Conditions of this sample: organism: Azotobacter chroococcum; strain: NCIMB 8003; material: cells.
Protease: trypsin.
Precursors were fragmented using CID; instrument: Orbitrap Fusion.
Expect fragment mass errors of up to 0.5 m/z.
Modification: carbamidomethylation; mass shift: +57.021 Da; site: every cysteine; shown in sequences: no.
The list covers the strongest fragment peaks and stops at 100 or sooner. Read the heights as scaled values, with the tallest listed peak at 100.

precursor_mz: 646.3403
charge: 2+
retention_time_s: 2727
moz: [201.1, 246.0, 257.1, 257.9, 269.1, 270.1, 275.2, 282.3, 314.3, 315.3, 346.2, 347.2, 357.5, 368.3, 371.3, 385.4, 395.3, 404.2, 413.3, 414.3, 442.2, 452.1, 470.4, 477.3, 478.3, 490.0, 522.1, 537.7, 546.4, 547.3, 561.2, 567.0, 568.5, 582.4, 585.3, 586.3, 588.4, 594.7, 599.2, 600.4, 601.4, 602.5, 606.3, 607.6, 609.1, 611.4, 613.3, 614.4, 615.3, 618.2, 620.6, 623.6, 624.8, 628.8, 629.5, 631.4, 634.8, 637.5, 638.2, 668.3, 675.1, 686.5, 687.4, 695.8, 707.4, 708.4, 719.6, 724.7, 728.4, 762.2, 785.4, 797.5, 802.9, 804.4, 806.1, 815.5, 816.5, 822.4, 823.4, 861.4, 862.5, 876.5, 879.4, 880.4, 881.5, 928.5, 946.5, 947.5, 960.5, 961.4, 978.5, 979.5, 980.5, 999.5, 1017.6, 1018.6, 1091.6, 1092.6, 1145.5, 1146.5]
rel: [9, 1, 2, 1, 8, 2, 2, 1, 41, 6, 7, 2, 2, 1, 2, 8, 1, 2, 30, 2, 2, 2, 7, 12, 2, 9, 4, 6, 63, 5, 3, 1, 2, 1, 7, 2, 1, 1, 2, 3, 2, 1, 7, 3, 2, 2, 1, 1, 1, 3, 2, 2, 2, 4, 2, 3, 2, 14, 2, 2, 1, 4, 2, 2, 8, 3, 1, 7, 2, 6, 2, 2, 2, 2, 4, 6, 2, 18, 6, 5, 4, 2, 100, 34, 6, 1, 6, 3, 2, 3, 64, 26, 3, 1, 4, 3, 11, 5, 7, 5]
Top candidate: SLIVGDTEMAQK 0.99
Modified residues: none
Monoisotopic mass: 1290.6490 Da
Precursor error: +13.2 ppm
Bond coverage: 9 of 11
Identified fragments:
- y(2), 275.2
- y(3), 346.2
- y(4), 477.3
- y(5), 606.3
- y(6), 707.4
- y(7), 822.4
- y(8), 879.4
- y(9), 978.5
- y(9) 2+, 490.0
- y(10), 1091.6
- y(10) 2+, 546.4
- b(2), 201.1
- b(3), 314.3
- b(4), 413.3
- b(5), 470.4
- b(6), 585.3
- b(7), 686.5
- b(8), 815.5
- b(9), 946.5
- b(10), 1017.6
- y(2)-H2O, 257.1
- y(8)-H2O, 861.4
- y(9)-H2O, 960.5
- b(8)-H2O, 797.5
- a(4), 385.4
- parent-H2O 2+, 637.5
- b(4) isotope, 414.3
- y(4) isotope, 478.3
- b(6) isotope, 586.3
- b(7) isotope, 687.4
- y(6) isotope, 708.4
- b(8) isotope, 816.5
- y(7) isotope, 823.4
- y(8) isotope, 880.4
- b(9) isotope, 947.5
- y(9) isotope, 979.5
- b(10) isotope, 1018.6
- y(10) isotope, 1092.6